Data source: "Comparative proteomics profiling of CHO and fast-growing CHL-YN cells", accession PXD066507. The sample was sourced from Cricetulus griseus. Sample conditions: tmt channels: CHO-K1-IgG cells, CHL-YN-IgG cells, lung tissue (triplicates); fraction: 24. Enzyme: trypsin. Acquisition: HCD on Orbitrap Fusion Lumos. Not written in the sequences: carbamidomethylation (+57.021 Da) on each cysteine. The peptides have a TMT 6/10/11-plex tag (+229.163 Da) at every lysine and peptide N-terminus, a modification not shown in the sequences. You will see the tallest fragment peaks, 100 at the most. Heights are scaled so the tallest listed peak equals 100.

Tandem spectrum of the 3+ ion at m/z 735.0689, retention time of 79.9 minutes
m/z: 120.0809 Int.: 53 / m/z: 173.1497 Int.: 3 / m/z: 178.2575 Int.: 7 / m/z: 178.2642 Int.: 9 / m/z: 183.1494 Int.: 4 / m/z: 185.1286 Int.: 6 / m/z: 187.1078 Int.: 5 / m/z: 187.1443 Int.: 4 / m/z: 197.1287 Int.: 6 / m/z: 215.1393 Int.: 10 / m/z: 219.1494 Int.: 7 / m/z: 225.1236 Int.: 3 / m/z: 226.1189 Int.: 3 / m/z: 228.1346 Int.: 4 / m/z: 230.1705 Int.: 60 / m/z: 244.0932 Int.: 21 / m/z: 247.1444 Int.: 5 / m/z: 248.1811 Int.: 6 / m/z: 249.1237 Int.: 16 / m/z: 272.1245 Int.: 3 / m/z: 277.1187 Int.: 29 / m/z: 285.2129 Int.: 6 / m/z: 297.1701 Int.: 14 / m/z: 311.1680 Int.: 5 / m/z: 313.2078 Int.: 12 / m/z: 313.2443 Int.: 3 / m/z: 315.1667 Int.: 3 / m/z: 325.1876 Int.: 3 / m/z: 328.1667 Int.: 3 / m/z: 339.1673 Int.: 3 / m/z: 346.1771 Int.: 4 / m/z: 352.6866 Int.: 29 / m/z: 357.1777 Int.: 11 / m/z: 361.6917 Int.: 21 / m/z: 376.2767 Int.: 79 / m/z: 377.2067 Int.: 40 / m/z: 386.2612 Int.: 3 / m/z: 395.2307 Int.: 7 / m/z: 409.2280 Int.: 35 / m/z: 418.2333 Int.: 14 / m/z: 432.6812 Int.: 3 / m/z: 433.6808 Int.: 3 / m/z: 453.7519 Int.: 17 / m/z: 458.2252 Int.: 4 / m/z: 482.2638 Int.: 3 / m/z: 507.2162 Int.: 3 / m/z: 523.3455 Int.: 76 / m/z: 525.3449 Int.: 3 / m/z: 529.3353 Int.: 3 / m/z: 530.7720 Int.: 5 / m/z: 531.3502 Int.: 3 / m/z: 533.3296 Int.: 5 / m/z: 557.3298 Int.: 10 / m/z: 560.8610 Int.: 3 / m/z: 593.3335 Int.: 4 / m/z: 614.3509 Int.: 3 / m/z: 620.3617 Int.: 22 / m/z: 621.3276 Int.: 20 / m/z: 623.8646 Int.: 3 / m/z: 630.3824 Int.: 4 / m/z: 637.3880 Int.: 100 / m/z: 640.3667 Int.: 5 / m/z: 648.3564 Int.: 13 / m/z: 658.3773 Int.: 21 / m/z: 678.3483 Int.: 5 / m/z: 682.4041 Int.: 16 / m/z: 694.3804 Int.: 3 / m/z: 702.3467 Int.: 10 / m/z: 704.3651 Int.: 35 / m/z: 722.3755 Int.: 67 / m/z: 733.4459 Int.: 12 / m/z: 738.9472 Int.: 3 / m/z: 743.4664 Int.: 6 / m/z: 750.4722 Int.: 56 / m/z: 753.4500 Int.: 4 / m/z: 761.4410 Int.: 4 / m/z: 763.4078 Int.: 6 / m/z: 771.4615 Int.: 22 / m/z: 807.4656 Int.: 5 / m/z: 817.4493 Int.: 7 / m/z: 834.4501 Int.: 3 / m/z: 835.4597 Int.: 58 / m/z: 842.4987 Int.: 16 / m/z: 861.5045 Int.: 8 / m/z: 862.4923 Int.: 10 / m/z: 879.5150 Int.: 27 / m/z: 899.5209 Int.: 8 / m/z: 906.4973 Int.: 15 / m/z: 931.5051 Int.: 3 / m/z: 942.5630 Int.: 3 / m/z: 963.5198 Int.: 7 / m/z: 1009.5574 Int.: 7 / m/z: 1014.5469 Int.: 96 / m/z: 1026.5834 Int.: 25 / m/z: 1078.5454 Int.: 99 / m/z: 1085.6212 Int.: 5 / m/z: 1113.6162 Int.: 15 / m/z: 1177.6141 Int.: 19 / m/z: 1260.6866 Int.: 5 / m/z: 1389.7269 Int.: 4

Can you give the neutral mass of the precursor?
Result 2202.185 Da; calc: (m/z − 1.00728) × 3.

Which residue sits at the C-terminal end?
Lysine (K)

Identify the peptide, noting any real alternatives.
1. M(+15.99)PFTLAGDVFELNFK: 99%

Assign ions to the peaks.
- y3, 637.3880
- b8, 1078.5454
- b8-64, 1014.5469
- y1, 376.2767
- y2, 523.3455
- b4, 722.3755
- whole tag, 230.1705
- b5, 835.4597
- y4, 750.4722
- Imm-F, 120.0809
- b1, 377.2067
- b4-18, 704.3651
- internal FE, 277.1187
- y5, 879.5150
- y6, 1026.5834
- y3-17, 620.3617
- b5-64, 771.4615
- internal AGD, 244.0932
- b4-64, 658.3773
- b3, 621.3276
- b9, 1177.6141
- internal FT, 249.1237
- b6-64, 842.4987
- b6, 906.4973
- b9-64, 1113.6162
- y4-17, 733.4459
- internal ELN, 357.1777
- y5-17, 862.4923
- b3-64, 557.3298
- internal TL, 215.1393
- b7-64, 899.5209
- y5-18, 861.5045
- b7, 963.5198
- y6-17, 1009.5574
- b5-18, 817.4493
- internal VF-28, 219.1494
- internal TL-18, 197.1287
- internal LA, 185.1286
- internal VF, 247.1444
- a5, 807.4656
- b10-64, 1260.6866
- internal TL-28, 187.1443
- internal LN, 228.1346
- internal PFT, 346.1771
- b11-64, 1389.7269
- a3, 593.3335
- a4, 694.3804
- internal ELN-18, 339.1673
- internal PFT-18, 328.1667
- internal GDV, 272.1245

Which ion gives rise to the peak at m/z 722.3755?
That's b4 at m/z 722.3755, in other words the first 4 residues (MPFT), charge 1+.